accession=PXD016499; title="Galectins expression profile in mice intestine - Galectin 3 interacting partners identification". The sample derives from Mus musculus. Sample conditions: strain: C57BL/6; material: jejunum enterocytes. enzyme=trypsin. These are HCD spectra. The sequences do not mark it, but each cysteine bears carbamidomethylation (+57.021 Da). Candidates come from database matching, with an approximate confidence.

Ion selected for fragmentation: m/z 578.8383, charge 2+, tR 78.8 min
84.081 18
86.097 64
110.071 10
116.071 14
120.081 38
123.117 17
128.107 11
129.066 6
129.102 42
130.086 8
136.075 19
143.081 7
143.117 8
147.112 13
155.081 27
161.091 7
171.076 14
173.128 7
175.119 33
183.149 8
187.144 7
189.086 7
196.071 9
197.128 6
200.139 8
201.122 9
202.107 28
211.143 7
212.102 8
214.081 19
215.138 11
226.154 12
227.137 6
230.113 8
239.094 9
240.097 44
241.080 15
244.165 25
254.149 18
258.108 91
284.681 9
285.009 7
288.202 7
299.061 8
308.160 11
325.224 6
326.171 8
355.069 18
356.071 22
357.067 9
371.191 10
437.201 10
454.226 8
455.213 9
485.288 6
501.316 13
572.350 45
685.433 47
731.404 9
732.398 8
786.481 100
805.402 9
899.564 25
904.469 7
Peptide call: (ac)-TNITLANVIR - 85%
Theoretical neutral mass: 1155.6612 Da | Error: +0.8 ppm | Matched intensity: 49% | Backbone bonds with an ion: 7 of 9 | Protein: Actin-binding protein WASF2 (Wasf2, Q8BH43) | Residues: 29-38 | Neutral mass: 1155.662 Da | Order taken from the database: T1-N2, N7-V8
Peak assignments: 86.097: imm. L/I, 116.071: a1, 175.119: y1, 187.144: int(IT-CO), 197.128: int(IT-H2O), 215.138: int(IT), 230.113: a2, 240.097: b2-H2O, 241.080: b2-NH3, 258.108: b2, 288.202: y2, 371.191: b3, 454.226: b4-H2O, 455.213: b4-NH3, 501.316: y4, 572.350: y5, 685.433: y6, 786.481: y7, 899.564: y8